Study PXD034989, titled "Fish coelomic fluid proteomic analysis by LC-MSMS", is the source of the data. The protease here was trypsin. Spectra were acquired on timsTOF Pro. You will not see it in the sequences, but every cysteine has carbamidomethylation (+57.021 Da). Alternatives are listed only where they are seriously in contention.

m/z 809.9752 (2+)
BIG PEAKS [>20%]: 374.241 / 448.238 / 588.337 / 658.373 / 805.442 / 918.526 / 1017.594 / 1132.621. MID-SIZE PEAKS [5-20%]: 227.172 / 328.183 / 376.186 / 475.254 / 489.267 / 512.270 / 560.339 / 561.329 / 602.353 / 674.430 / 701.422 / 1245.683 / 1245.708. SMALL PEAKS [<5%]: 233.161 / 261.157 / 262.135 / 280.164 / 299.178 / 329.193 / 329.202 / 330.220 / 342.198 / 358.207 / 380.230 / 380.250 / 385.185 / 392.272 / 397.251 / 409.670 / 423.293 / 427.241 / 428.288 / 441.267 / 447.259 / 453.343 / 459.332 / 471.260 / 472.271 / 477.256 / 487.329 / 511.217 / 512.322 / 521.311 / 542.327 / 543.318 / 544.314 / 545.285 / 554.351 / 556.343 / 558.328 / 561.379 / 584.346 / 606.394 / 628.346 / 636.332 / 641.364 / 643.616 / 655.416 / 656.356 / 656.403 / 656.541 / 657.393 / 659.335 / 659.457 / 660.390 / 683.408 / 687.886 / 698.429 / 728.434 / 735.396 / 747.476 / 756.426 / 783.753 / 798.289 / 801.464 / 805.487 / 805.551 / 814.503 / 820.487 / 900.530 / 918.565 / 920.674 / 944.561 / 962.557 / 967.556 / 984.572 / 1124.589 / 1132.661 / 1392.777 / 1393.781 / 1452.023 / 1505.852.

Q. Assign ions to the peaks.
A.
227.172,b2
261.157,int(LF)
262.135,y2
328.183,int(LDV)
374.241,b3
376.186,int(FLD)
441.267,int(LDVL)
448.238,y4
459.332,a4
475.254,int(FLDV)
487.329,b4
489.267,int(LFLD)
512.270,int(PLSVD)
543.318,y5-H2O
561.329,y5
584.346,b5-H2O
602.353,b5
658.373,y6
683.408,b6-H2O
687.886,y12-H2O++
701.422,b6
801.464,precursor-NH3++
805.442,y7
814.503,b7
918.526,y8
1017.594,y9
1132.621,y10
1245.708,y11
1392.777,y12
1393.781,y12 isotope
1505.852,y13

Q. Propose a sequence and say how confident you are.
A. ILFLDVLFPLSVDK (0.99)

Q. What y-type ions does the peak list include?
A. y2, y4, y5, y6, y7, y8, y9, y10, y11, y12 and y13.